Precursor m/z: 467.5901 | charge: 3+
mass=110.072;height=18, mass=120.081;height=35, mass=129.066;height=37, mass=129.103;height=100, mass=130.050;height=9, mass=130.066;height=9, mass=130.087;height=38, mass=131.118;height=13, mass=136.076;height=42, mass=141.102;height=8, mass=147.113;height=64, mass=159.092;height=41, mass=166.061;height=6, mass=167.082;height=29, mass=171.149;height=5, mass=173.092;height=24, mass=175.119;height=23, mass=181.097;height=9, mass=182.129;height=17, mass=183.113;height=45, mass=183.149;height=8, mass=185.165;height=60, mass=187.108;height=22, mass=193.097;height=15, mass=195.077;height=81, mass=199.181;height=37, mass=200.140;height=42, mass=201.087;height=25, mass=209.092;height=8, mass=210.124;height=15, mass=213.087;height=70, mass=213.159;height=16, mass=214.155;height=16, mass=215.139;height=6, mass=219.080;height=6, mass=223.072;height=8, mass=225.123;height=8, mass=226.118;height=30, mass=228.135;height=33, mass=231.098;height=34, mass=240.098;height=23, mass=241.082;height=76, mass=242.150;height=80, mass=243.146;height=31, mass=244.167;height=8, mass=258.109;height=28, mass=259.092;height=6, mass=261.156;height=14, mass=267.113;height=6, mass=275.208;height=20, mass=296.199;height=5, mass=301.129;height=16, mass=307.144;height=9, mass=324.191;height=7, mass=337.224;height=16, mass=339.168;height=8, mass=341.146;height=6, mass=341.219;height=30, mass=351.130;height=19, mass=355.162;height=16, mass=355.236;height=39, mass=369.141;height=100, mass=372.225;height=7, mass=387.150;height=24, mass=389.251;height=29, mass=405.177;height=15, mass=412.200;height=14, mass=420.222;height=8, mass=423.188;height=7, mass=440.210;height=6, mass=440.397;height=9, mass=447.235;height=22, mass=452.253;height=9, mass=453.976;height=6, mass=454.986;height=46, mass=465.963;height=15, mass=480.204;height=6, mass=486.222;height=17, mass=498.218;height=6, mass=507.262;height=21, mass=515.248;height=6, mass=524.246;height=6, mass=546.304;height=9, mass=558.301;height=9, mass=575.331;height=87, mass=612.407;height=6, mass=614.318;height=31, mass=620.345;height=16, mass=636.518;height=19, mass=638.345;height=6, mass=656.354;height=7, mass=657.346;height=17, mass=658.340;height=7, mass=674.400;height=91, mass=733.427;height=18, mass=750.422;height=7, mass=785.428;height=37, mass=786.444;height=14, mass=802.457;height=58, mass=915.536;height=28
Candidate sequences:
1. EEQVIQVWNKK (very high, 99%)
Formula: C63H101N17O19
Error: +1.8 ppm
Bonds covered: 9 of 10
Protein match: Protein PRRC2C (PRRC2C, Q9Y520)
Precursor neutral mass: 1399.748 Da
Stretches of unproven order: none
Annotated peaks:
ion	m/z
y1	147.113
y2	275.208
y3	389.251
y4	575.331
y5	674.400
y6	802.457
y7	915.536
b2	259.092
b3	387.150
b4	486.222
y1-H2O	129.103
y1-NH3	130.087
y3-NH3	372.225
y4-NH3	558.301
y6-NH3	785.428
b2-H2O	241.082
b3-H2O	369.141
a2	231.098
int QVI	341.219
W immonium	159.092

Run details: Sample: Homo sapiens. Recorded for this sample: strain: HEK293T; material: cells; method: Q Exactive, data-dependent MS/MS. Digestion of the proteins employed trypsin. The peptide ions were fragmented by HCD.